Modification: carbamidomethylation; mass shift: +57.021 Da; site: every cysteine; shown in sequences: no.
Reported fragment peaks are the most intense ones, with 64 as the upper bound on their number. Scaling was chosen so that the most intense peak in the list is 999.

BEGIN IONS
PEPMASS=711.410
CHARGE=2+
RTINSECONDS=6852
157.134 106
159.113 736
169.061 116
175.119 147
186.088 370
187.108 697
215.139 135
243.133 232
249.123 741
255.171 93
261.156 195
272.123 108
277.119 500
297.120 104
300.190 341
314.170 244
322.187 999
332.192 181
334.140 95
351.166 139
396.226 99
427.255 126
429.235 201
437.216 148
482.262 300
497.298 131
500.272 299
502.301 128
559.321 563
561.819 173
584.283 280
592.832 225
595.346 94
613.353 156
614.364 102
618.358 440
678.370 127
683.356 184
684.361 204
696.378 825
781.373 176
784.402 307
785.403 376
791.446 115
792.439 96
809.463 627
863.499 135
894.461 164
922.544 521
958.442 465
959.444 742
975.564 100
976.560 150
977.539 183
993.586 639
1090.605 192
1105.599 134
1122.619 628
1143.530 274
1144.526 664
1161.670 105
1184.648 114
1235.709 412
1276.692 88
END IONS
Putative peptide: SVIEALIHGGIANK - very high
Mods: none; Elemental formula: C63H108N18O19; Theoretical neutral mass: 1420.8038 Da; Share of listed intensity explained: 55%; Protein: CTP synthase (pyrG, O67353); Residues the ladder does not order: S1-V2, N13-K14
Labelled peaks: y7 696.38, a2 159.11, b2 187.11, y10 993.59, y11 1122.62, y8 809.46, y6 559.32, y9 922.54, y12(2+) 618.36, y12 1235.71, int. AN 186.09, b3 300.19, b5-H2O 482.26, b5 500.27, int. IEA 314.17, int. IE 243.13, b4 429.24, y2 261.16, b10 977.54, y3 332.19, y11(2+) 561.82, b6 613.35, y10-NH3 976.56, b8 863.50, int. IE-CO 215.14, y11-NH3 1105.60, y10(2+) 497.30, y5 502.30, int. IEAL 427.26, b12 1161.67, y8-NH3 792.44, b6-H2O 595.35

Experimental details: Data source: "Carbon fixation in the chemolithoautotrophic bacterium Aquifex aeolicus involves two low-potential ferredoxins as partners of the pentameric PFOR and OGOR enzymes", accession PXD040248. Species of origin: Aquifex aeolicus. Experimental condition: strain: VF5; material: cells; medium: SME mineral medium with H2/CO2 and thiosulfate; time: late exponential phase; extract: soluble fraction. Digest: trypsin. Acquisition details: instrument Q Exactive, fragmentation HCD.